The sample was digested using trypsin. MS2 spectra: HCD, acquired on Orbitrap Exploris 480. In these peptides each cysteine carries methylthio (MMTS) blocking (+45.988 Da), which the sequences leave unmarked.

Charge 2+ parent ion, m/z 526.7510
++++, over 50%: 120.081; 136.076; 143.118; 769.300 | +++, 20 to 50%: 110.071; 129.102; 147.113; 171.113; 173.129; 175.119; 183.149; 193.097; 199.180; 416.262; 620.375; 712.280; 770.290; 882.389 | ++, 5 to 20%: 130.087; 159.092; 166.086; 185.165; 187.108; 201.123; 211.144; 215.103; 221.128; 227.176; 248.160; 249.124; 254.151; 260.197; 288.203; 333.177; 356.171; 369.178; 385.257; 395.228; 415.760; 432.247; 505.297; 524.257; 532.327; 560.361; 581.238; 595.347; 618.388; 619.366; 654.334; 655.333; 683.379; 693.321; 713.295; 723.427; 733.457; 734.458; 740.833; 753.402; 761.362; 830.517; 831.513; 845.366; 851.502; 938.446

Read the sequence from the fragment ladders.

Charge 2+ and m/z 526.7510 put the neutral mass of the precursor at 1051.487 Da.

The y ions, taken from the C-terminus, build up from water plus a proton (19.018):
y1 147.113: +128.095 = K
y(n) 333.177: +186.064 = perhaps W, or A + D, or E + G (order unknown)
y(n) 432.247: +99.070 = V
y(n) 581.238: +148.991 = C(+45.99)
y(n) 712.280: +131.042 = M
y(n) 769.300: +57.020 = G
y(n) 882.389: +113.089 = L/I
MH+ minus the last y ion: 170.11 = perhaps A + V, or G + L/I (order unknown)

That gives [170.11 Da]LGMCV[186.064 Da]K; these steps do not settle the rest. L stands for leucine or isoleucine, which have the same mass.

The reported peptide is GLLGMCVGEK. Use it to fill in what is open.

170.11 Da is GL, whose residues add up to 170.106.
186.064 Da is GE, whose residues add up to 186.064.
Calculated mass 1051.486 Da; observed 1051.487 Da.

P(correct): 99%
Labelled peaks:
  129.102 y1-H2O
  130.087 y1-NH3
  143.118 a2
  147.113 y1
  171.113 b2
  333.177 y3
  432.247 y4
  581.238 y5
  712.280 y6
  769.300 y7
  882.389 y8